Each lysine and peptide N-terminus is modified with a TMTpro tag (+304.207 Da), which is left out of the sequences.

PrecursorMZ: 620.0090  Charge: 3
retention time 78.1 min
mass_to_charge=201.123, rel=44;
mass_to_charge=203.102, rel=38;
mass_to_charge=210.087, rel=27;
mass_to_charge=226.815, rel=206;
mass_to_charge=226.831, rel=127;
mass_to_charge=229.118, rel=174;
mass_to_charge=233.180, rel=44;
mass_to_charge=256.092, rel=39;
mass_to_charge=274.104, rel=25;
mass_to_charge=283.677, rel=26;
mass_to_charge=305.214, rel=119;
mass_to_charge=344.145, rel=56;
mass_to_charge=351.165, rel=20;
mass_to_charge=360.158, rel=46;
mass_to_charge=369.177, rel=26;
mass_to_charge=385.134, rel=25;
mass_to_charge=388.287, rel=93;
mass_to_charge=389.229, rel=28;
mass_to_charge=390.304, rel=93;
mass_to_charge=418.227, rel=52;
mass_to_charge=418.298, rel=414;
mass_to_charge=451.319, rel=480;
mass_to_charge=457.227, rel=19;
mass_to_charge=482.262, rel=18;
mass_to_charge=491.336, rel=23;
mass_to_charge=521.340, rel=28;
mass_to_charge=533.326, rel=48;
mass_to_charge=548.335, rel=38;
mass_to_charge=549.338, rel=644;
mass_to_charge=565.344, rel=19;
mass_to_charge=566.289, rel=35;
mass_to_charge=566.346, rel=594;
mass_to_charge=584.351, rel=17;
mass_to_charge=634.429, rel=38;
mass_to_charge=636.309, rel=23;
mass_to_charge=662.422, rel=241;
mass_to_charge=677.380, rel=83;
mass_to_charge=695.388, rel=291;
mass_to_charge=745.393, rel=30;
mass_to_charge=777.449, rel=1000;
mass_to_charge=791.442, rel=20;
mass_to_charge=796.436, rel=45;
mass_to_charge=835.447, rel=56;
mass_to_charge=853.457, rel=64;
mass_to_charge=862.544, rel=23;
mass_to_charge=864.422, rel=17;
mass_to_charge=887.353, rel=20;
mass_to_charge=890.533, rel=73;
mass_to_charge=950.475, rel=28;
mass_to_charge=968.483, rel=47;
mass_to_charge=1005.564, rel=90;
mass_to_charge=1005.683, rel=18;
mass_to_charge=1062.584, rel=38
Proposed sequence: IMIDLDGTEN[Deamidated]K - 0.99
Modifications: deamidation on N10
Formula: C68[13C]14H138N14[15N]4O27S
Calculated mass: 1857.0051 Da
Cleavages seen: 10 of 10
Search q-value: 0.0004
Neutral mass: 1857.005 Da
Residues the ladder does not order: none
Fragment annotation: internal ID-CO 201.123, internal ID 229.118, internal DGT-H2O 256.092, internal DGT 274.104, y2 2+ 283.677, cleaved tag 305.214, internal DLD 344.145, internal MID 360.158, a1 390.304, y5-H2O 2+ 418.227, b1 418.298, y1 451.319, internal IDLD 457.227, a2 521.340, y2-H2O 548.335, b2 549.338, y2 566.346, a3 634.429, b3 662.422, y3-H2O 677.380, y3 695.388, b4 777.449, y4 796.436, y5-H2O 835.447, y5 853.457, b5 890.533, y6-H2O 950.475, y6 968.483, b6 1005.564, b7 1062.584

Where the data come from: The protease used was trypsin. The instrument in this experiment was Orbitrap Fusion Lumos.